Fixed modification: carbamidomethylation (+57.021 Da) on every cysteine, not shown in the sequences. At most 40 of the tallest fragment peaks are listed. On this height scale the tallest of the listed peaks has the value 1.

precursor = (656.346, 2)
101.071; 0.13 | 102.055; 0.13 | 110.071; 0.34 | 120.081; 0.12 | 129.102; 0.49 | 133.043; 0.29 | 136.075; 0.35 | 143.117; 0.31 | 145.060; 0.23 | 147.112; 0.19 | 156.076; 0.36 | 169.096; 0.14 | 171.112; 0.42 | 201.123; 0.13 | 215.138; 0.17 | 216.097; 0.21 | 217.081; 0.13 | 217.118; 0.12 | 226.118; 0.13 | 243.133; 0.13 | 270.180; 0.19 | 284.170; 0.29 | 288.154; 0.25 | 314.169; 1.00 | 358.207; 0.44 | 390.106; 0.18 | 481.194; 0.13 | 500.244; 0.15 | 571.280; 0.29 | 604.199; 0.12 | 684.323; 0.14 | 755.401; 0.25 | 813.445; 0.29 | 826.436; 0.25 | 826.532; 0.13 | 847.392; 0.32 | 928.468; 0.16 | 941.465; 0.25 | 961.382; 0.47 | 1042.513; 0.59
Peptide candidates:
#1 GLVTDAAIASEHK (high)
PTMs: none; Monoisotopic mass: 1310.6830 Da; Explained intensity: 40%; Protein: Protein disulfide-isomerase (LOC116295368, A0A6P8I2E5); Neutral mass: 1310.677 Da
Fragment matches:
y1: 147.112
y2: 284.170
y4: 500.244
y5: 571.280
y7: 755.401
y8: 826.436
y9: 941.465
y10: 1042.513
b2: 171.112
b3: 270.180
y1-H2O: 129.102
a2: 143.117
imm. E: 102.055
imm. H: 110.071

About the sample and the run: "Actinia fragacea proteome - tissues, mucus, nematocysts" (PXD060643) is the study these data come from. The analysed material came from Actinia fragacea. Proteolysis: trypsin. Acquisition: HCD on Q Exactive HF.